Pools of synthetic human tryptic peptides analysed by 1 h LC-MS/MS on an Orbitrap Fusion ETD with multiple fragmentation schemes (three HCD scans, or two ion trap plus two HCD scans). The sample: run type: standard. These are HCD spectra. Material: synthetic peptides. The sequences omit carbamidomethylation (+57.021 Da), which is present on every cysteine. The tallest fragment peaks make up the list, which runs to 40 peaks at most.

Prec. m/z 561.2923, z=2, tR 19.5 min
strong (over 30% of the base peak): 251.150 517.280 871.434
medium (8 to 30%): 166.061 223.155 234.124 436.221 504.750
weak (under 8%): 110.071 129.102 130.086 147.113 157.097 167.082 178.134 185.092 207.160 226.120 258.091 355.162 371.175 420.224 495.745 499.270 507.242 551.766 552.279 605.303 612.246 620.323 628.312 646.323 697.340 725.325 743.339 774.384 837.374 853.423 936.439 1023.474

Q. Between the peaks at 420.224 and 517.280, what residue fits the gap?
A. The two peaks differ by 97.056; this matches proline (P), residue mass 97.053.

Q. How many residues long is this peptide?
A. 9 residues.

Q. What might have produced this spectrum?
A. LHPQEPCLK
Reliability: 99%

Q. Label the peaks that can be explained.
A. imm. H at 110.071; y(1)-H2O at 129.102; y(1)-NH3 at 130.086; y(1) at 147.113; a(2) at 223.155; int PQ at 226.120; b(2) at 251.150; int PC at 258.091; int PQE at 355.162; int PCL at 371.175; y(3) at 420.224; y(7) 2+ at 436.221; y(8)-H2O 2+ at 495.745; y(4)-H2O at 499.270; y(8) 2+ at 504.750; y(4) at 517.280; b(5) at 605.303; int PQEPC at 612.246; y(5)-H2O at 628.312; y(5) at 646.323; int PQEPCL at 725.325; y(6) at 774.384; y(7)-H2O at 853.423; y(7) at 871.434

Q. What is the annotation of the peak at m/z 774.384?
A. Ion y(6) is the peak at m/z 774.384: the last 6 residues (QEPCLK), charge 1+.